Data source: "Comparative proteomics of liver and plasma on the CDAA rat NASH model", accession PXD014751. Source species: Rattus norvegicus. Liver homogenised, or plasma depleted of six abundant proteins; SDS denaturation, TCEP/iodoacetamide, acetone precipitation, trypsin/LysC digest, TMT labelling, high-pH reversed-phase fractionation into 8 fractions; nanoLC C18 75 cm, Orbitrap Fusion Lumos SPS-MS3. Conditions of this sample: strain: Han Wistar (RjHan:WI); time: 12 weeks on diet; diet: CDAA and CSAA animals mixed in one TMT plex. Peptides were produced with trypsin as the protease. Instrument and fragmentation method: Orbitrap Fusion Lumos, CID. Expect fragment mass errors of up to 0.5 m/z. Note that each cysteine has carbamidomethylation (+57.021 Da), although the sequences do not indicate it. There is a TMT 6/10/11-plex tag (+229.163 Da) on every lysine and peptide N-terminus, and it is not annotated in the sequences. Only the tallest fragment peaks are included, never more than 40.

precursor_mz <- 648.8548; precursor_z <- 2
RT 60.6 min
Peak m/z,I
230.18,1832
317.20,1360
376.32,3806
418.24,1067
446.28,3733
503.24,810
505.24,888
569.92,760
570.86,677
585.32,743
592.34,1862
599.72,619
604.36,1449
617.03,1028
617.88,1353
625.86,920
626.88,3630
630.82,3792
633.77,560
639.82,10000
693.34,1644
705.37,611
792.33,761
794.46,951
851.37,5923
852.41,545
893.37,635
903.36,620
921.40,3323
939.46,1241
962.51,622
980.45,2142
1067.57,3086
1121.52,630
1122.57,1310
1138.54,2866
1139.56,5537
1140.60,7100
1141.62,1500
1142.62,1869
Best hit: SEGTTSEK
ID confidence: 0.99
Modified residues: only the fixed ones
Precursor mass error: -1.9 ppm
Share of listed intensity explained: 51%
Bond coverage: 7 of 7
Observed mass: 1295.695 Da
Order taken from the database: none
Annotated peaks: 639.82 (p-H2O²⁺), 851.37 (y6), 376.32 (y1), 446.28 (b2), 921.40 (b7), 980.45 (y7), 592.34 (y3), 693.34 (y4), 604.36 (b4), 317.20 (b1), 418.24 (a2), 794.46 (y5), 505.24 (y2), 503.24 (b3), 792.33 (b6), 893.37 (a7), 962.51 (y7-H2O), 903.36 (b7-H2O), 705.37 (b5), 852.41 (y6 isotope)